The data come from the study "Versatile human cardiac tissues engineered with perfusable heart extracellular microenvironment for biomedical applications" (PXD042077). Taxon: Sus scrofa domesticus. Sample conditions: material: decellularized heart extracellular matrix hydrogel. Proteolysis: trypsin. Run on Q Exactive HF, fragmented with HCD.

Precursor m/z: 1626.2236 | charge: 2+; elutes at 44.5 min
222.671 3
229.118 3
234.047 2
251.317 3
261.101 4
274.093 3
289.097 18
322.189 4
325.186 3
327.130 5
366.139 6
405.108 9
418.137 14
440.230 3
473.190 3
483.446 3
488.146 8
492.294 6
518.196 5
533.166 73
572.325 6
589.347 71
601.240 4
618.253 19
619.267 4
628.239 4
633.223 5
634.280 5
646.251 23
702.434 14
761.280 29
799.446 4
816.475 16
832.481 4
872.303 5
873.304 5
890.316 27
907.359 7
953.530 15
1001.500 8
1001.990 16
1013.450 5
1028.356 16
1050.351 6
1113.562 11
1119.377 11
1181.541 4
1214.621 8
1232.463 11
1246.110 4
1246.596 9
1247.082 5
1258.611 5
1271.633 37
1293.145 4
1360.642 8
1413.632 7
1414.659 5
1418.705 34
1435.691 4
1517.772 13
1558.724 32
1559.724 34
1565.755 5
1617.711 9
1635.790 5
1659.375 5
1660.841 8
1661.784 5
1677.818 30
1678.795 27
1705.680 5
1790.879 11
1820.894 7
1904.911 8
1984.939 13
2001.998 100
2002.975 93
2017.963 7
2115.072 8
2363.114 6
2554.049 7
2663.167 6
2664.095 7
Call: (cam)-AC(cam)EDIDEC(cam)SLPNIC(cam)VFGTC(cam)HNLPGLFR
Match probability: 0.90
Chemical formula: C137H211N39O45S4 | Explained intensity: 63% | Backbone bonds with an ion: 23 of 26 | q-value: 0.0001 | Neutral mass: 3250.433 Da
What each peak is:
- y2, 322.189
- y4, 492.294
- y5, 589.347
- y6, 702.434
- y7, 816.475
- y8, 953.530
- y9, 1113.562
- y10, 1214.621
- y11, 1271.633
- y12, 1418.705
- y13, 1517.772
- y14, 1677.818
- y15, 1790.879
- y16, 1904.911
- y17, 2001.998
- y17^2+, 1001.500
- y18, 2115.072
- y21^2+, 1246.110
- b2, 289.097
- b3, 418.137
- b4, 533.166
- b5, 646.251
- b6, 761.280
- b7, 890.316
- b8, 1050.351
- y5-17, 572.325
- y7-17, 799.446
- y17-17, 1984.939
- b5-18, 628.239
- b7-18, 872.303
- b9-18, 1119.377
- b10-18, 1232.463
- a2, 261.101
- a5, 618.253
- p-17^2+, 1617.711
- internal DI, 229.118
- internal LPN, 325.186
- internal C(cam)ED, 405.108
- internal EDID, 473.190
- internal C(cam)EDI, 518.196
- b7-18 iso1, 873.304